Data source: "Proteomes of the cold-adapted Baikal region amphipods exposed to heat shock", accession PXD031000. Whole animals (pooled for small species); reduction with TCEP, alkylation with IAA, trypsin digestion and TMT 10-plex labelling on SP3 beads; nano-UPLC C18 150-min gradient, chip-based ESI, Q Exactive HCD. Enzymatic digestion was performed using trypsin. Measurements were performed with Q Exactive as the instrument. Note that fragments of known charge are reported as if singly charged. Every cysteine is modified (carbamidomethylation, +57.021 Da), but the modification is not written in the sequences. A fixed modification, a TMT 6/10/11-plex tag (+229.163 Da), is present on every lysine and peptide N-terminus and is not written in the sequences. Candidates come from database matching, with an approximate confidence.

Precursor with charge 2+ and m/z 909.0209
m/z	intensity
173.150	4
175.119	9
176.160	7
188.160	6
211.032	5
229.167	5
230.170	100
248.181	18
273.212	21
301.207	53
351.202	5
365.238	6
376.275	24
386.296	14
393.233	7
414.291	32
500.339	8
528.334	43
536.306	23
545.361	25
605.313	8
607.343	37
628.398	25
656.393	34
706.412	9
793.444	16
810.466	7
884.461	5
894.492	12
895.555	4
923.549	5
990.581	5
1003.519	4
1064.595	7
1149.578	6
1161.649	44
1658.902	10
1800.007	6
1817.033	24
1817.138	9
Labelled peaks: tag ion 230.170; a(1) 273.212; b(1) 301.207; y(1) 376.275; a(2) 386.296; b(2) 414.291; a(3) 500.339; b(3) 528.334; y(2) 536.306; y(3) 607.343; a(4) 628.398; b(4) 656.393; y(4) 706.412; y(5) 793.444; b(6) 810.466; y(6) 894.492; a(7) 895.555; b(7) 923.549; y(8) 1064.595; y(9) 1161.649; precursor 1817.033
Candidate: AINQPGLTSVACK
How sure: 99%
Modified residues: only the fixed ones | Chemical formula: C73[13C]8H139N19[15N]2O23S | Precursor error: -0.6 ppm | Explained intensity: 78% | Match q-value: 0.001 | Neutral mass: 1816.027 Da | Order taken from the database: none